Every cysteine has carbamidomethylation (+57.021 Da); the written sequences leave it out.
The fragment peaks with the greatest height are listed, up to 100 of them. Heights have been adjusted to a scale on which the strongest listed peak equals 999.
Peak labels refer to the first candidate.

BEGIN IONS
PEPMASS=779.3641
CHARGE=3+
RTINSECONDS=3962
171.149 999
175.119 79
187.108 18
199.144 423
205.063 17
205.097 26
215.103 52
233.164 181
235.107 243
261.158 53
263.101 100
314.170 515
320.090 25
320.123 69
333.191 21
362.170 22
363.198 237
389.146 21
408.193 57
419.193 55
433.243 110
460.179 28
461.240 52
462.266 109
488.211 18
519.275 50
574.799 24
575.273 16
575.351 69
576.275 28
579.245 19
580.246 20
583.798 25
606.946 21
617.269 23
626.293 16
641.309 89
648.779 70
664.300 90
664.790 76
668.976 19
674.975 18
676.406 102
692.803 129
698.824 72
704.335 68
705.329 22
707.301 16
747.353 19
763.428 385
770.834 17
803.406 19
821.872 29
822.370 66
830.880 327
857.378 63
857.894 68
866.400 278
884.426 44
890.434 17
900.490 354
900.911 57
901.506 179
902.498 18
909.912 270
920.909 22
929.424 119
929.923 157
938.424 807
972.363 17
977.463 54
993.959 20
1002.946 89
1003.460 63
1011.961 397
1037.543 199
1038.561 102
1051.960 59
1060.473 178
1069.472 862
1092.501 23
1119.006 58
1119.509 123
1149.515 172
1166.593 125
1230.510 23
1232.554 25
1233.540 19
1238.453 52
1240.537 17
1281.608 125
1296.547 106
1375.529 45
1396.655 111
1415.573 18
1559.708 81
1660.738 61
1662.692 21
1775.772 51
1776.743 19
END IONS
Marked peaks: 175.119 is y1, 363.198 is y3, 462.266 is y4, 575.351 is y5, 676.406 is y6, 763.428 is y7, 900.490 is y8, 1037.543 is y9, 519.275 is y9(2+), 1166.593 is y10, 583.798 is y10(2+), 1281.608 is y11, 641.309 is y11(2+), 1396.655 is y12, 698.824 is y12(2+), 1559.708 is y13, 1660.738 is y14, 830.880 is y14(2+), 866.400 is y15(2+), 909.912 is y16(2+), 938.424 is y17(2+), 1011.961 is y18(2+), 674.975 is y18(3+), 1069.472 is y19(2+), 1119.006 is y20(2+), 199.144 is b2, 314.170 is b3, 461.240 is b4, 574.799 is y10-H2O(2+), 821.872 is y14-H2O(2+), 822.370 is y14-NH3(2+), 857.894 is y15-NH3(2+), 900.911 is y16-H2O(2+), 929.424 is y17-H2O(2+), 929.923 is y17-NH3(2+), 1002.946 is y18-H2O(2+), 1060.473 is y19-H2O(2+), 171.149 is a2, 433.243 is a4, 187.108 is internal-VS, 205.097 is internal-FG, 215.103 is internal-VD, 235.107 is internal-DF-CO, 263.101 is internal-DF, 320.123 is internal-DFG, 362.170 is internal-VDF, 419.193 is internal-VDFG, 1119.509 is y20(2+) isotope
Likeliest peptide: VVDFGSATYDDEHHSTLVSTR, probability 0.99
Modifications: none
Elemental formula: C100H150N28O37
Precursor mass error: -0.5 ppm
Share of listed intensity explained: 79%
Backbone bonds with an ion: 19 of 20
Neutral mass: 2335.070 Da

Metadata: The sample under study is from Homo sapiens. Sample conditions: strain: K562; treatment: none (nuclear proteome); extract: nuclear extract, FASP digest; method: label-free, SAX fractionation; fraction: SAX pH 5. Digest: trypsin. Peptide fragmentation: HCD.